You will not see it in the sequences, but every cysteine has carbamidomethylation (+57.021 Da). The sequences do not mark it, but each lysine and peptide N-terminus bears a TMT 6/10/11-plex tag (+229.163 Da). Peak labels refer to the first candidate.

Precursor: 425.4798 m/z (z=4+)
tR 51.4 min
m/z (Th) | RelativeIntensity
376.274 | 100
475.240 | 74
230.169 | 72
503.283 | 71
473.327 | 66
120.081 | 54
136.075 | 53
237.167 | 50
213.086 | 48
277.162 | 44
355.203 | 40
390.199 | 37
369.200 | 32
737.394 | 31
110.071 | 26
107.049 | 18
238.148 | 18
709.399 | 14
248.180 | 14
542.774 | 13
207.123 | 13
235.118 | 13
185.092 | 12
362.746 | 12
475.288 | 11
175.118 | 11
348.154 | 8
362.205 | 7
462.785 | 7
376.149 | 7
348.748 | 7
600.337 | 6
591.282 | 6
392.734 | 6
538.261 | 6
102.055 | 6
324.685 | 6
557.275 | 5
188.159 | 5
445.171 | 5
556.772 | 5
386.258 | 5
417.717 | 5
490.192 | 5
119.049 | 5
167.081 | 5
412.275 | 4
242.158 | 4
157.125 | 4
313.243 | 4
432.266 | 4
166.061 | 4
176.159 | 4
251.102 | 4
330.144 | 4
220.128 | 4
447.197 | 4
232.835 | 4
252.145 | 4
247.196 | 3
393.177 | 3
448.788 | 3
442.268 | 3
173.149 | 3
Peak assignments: 110.07 imm. H, 136.08 imm. Y, 185.09 int. PD-CO, 207.12 int. PH-CO, 213.09 int. PD, 230.17 whole tag, 235.12 int. PH, 237.17 y2(2+), 362.21 a1, 369.20 b4(2+), 376.15 int. PDY, 376.27 y1, 390.20 b1, 447.20 int. PHPD, 473.33 y2, 475.24 b6(2+), 475.29 a2, 490.19 int. PDYN, 503.28 b2, 556.77 b7(2+), 557.28 b7(2+)+i, 600.34 b3, 709.40 a4, 737.39 b4
Peptide call: CIPHPDYNPK (0.99)
Mods: only the fixed ones; Chemical formula: C71[13C]8H121N17[15N]2O20S; Calculated monoisotopic mass: 1697.8965 Da; Mass error: -3.8 ppm; Intensity explained: 68%; Bonds covered: 8 of 9; From protein: Granzyme B(G,H) (Gzmb, P04187); Species: Mus musculus; Precursor neutral mass: 1697.890 Da

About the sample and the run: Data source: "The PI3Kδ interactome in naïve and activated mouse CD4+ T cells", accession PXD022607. Sample species: Mus musculus. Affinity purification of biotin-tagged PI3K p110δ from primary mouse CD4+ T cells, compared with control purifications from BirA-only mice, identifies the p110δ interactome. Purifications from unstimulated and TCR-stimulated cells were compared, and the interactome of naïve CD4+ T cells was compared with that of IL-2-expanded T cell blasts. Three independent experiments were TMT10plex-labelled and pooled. Recorded for this sample: material: CD4+ T cell blasts; extract: streptavidin affinity purification; mixed: p110δ-AviTag vs control pull-down, unstimulated vs TCR-stimulated. The protease used was trypsin. Instrument = Q Exactive Plus; fragmentation = HCD.